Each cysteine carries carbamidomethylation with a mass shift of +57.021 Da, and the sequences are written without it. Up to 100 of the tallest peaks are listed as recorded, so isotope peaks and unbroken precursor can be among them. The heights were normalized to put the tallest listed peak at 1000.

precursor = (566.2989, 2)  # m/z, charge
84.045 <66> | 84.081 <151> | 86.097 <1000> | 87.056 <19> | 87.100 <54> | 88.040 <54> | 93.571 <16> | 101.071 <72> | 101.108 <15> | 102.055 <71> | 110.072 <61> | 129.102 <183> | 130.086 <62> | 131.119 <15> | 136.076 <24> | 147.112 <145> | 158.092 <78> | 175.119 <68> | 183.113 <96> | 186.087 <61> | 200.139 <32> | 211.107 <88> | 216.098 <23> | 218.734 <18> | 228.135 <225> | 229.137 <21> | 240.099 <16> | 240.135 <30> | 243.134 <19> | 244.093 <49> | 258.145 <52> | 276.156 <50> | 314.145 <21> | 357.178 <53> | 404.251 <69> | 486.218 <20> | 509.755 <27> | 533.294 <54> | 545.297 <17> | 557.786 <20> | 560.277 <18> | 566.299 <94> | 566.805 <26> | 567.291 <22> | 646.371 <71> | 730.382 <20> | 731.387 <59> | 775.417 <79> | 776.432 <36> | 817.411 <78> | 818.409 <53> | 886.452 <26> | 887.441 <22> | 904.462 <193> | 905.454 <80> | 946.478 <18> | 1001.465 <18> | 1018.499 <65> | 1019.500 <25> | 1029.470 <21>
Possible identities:
1. LNEELEKEK 0.99
Mass error: +1.2 ppm
Share of listed intensity explained: 75%
Bonds covered: 8 of 8
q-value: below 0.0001
Source protein: Rho GTPase-activating protein 25 (ARHGAP25, P42331)
Species: Homo sapiens
Precursor neutral mass: 1130.583 Da
Marked peaks: [(86.097, "L/I immonium"), (228.135, "b_2"), (904.462, "y_7"), (129.102, "y_1-H2O"), (84.081, "K-NH3 immonium"), (147.112, "y_1"), (566.299, "p^2+"), (211.107, "b_2-NH3"), (775.417, "y_6"), (102.055, "E immonium"), (646.371, "y_5"), (404.251, "y_3"), (84.045, "E-H2O immonium"), (1018.499, "y_8"), (130.086, "y_1-NH3"), (87.100, "L/I immonium iso1"), (533.294, "y_4"), (357.178, "b_3"), (258.145, "y_2-H2O"), (276.156, "y_2"), (244.093, "internal NE"), (200.139, "a_2"), (509.755, "y_8^2+"), (886.452, "y_7-H2O"), (566.805, "p^2+ iso1"), (1019.500, "y_8 iso1"), (216.098, "internal NE-CO"), (887.441, "y_7-NH3"), (229.137, "b_2 iso1"), (557.786, "p-NH3^2+"), (486.218, "b_4"), (243.134, "internal EL"), (87.056, "N immonium"), (1001.465, "y_8-NH3"), (101.108, "K immonium")]

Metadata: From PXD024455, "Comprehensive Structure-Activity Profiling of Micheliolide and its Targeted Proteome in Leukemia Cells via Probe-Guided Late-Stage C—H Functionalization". The sample was taken from Homo sapiens. Recorded for this sample: strain: M9-ENL1; material: cell lysate; extract: neutravidin pull-down with biotinylated micheliolide probe. Digested with trypsin. Which instrument and fragmentation? Q Exactive Plus and HCD.